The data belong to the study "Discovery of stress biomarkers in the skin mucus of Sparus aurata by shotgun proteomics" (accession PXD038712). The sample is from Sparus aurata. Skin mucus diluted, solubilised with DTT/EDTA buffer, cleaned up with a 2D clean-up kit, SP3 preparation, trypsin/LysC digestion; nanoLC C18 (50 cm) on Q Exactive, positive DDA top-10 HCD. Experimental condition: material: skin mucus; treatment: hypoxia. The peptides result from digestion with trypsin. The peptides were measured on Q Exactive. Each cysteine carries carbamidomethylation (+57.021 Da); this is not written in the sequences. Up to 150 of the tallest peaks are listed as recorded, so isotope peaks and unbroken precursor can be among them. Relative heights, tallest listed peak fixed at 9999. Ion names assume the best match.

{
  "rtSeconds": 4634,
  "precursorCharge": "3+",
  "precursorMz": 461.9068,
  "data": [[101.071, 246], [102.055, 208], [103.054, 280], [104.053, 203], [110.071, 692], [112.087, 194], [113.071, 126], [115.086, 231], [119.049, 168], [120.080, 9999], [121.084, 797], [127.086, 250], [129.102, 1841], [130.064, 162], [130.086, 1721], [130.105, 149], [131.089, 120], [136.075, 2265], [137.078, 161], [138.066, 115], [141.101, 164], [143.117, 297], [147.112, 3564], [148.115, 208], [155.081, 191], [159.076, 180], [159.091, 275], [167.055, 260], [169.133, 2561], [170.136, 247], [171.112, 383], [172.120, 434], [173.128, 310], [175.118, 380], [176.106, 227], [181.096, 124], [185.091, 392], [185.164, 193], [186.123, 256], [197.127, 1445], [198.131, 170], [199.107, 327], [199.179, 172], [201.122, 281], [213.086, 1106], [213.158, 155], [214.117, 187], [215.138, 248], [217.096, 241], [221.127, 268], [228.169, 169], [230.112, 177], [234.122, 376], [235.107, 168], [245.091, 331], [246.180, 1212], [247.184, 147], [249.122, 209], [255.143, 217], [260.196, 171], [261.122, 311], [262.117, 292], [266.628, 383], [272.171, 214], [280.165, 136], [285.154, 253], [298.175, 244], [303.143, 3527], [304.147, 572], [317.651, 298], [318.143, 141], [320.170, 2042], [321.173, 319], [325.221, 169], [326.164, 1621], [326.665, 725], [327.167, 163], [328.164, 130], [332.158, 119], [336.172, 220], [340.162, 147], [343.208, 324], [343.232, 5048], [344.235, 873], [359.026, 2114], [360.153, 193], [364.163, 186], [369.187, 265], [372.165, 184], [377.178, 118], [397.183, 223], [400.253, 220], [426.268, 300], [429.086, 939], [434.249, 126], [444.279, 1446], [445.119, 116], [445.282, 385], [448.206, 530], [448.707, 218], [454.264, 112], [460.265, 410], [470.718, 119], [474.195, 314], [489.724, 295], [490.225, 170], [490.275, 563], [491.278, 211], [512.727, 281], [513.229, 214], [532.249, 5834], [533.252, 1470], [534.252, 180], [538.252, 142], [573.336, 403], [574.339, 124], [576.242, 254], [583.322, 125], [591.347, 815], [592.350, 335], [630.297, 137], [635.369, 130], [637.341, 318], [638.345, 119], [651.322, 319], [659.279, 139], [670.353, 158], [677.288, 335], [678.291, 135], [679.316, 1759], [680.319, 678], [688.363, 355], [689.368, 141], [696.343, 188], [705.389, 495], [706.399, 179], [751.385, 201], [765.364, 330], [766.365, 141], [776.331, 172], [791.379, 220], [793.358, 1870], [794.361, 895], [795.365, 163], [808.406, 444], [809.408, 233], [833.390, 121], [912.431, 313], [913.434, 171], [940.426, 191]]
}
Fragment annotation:
112.087: R-NH3 immonium
120.080: F immonium
121.084: F immonium M+1
129.102: y_1-H2O
130.086: y_1-NH3
130.105: y_1-H2O M+1
131.089: y_1-NH3 M+1
136.075: Y immonium
137.078: Y immonium M+1
147.112: y_1
148.115: y_1 M+1
169.133: int(PV-CO)
170.136: int(PV-CO) M+1
171.112: int(TP-CO)
172.120: y_3^2
181.096: int(TP-H2O)
185.091: int(PD-CO)
197.127: int(PV)
198.131: int(PV) M+1
199.107: int(TP)
213.086: int(PD)
221.127: int(FT-CO)
228.169: y_2-H2O
234.122: int(FN-CO)
246.180: y_2
247.184: y_2 M+1
249.122: int(FT)
262.117: int(FN)
266.628: b_4^2
280.165: int(TPV-H2O)
298.175: int(TPV)
303.143: b_2-NH3
304.147: b_2-NH3 M+1
320.170: b_2
321.173: b_2 M+1
325.221: y_3-H2O
340.162: b_5^2
343.232: y_3
344.235: y_3 M+1
360.153: int(PDF)
369.187: int(RPD)
397.183: b_6^2
426.268: y_4-H2O
444.279: y_4
445.282: y_4 M+1
470.718: b_7^2
474.195: int(PDFN)
512.727: b_8-NH3^2
513.229: b_8-NH3^2 M+1
532.249: b_4
533.252: b_4 M+1
534.252: b_4 M+2
573.336: y_5-H2O
574.339: y_5-H2O M+1
591.347: y_5
592.350: y_5 M+1
651.322: a_5
679.316: b_5
680.319: b_5 M+1
688.363: y_6-NH3
689.368: y_6-NH3 M+1
705.389: y_6
765.364: a_6
766.365: a_6 M+1
776.331: b_6-NH3
793.358: b_6
794.361: b_6 M+1
795.365: b_6 M+2
912.431: a_7
913.434: a_7 M+1
940.426: b_7
Match: YRPDFNFTPVK (prob. 99%)
Monoisotopic mass: 1382.6983 Da; Precursor error: +0.2 ppm; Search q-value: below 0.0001; Protein's organism: Sparus aurata; Residues whose order the peaks leave open: Y1-R2, P3-D4